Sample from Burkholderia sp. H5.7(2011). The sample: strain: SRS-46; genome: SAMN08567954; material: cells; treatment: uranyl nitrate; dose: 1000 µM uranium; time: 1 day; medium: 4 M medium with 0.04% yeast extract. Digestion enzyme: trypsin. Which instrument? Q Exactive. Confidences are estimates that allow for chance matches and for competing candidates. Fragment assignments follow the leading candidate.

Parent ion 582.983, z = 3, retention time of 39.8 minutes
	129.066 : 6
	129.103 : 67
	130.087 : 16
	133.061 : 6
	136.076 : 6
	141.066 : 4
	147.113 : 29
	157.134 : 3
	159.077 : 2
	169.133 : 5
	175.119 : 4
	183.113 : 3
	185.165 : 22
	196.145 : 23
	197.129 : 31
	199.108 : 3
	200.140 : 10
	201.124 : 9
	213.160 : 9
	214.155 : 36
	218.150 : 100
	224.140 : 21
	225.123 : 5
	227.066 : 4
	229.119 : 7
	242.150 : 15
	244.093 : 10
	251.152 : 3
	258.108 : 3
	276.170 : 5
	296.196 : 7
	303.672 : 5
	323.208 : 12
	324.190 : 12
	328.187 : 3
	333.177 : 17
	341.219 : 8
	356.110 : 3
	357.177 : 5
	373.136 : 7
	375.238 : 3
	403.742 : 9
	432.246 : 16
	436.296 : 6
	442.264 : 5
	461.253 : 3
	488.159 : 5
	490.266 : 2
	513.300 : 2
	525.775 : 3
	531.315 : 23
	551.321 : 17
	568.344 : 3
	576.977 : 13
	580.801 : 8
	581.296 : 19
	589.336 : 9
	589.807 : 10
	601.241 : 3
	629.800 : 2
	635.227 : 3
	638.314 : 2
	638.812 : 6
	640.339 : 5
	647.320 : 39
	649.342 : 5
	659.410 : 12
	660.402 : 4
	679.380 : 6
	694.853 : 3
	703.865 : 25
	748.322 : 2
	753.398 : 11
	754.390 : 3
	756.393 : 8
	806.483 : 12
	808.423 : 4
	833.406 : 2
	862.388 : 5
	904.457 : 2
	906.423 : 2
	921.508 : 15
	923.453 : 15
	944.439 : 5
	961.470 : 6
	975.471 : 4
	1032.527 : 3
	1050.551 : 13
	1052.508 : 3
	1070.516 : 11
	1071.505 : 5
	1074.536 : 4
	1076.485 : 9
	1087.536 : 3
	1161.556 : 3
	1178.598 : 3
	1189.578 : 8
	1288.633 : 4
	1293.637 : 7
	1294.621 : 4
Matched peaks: y(1)-H2O+ 129.10, y(1)-NH3+ 130.09, y(1)+ 147.11, int. LV-CO 185.17, y(2)-H2O+ 200.14, y(2)-NH3+ 201.12, int. LV 213.16, a(2)+ 214.16, y(2)+ 218.15, b(2)-H2O+ 224.14, b(2)-NH3+ 225.12, int. LD 229.12, b(2)+ 242.15, int. DQ 244.09, int. QE 258.11, int. FK 276.17, b(3)-H2O+ 323.21, b(3)-NH3+ 324.19, int. VLD 328.19, y(3)+ 333.18, b(3)+ 341.22, int. LDQ 357.18, int. DQE 373.14, int. FKV 375.24, y(7)++ 403.74, y(4)+ 432.25, b(4)-H2O+ 436.30, int. KVVD 442.26, y(8)++ 461.25, int. DFKV 490.27, y(5)-H2O+ 513.30, y(9)++ 525.78, y(5)+ 531.32, b(5)-H2O+ 551.32, prec-H2O+++ 576.98, y(10)-H2O++ 580.80, y(10)-NH3++ 581.30, y(10)++ 589.81, y(11)-H2O++ 638.31, y(11)-NH3++ 638.81, y(11)++ 647.32, b(11)-H2O++ 649.34, y(6)+ 659.41, b(6)-H2O+ 679.38, y(12)-H2O++ 694.85, y(12)++ 703.87, y(13)++ 753.40, b(13)-H2O++ 756.39, y(7)+ 806.48, b(7)-H2O+ 808.42, y(8)+ 921.51, b(8)-H2O+ 923.45, y(9)-H2O+ 1032.53, y(9)+ 1050.55, b(9)-H2O+ 1070.52, b(9)-NH3+ 1071.51, y(10)+ 1178.60, y(11)+ 1293.64
Matches:
* QLVLDQEDFKVVDAK (prob. 99%)
Modified residues: none; Molecular formula: C78H127N19O26; Calculated monoisotopic mass: 1745.9200 Da; Matched intensity: 78%; Bond coverage: 13 of 14; Measured neutral mass: 1745.927 Da; Order taken from the database: Q1-L2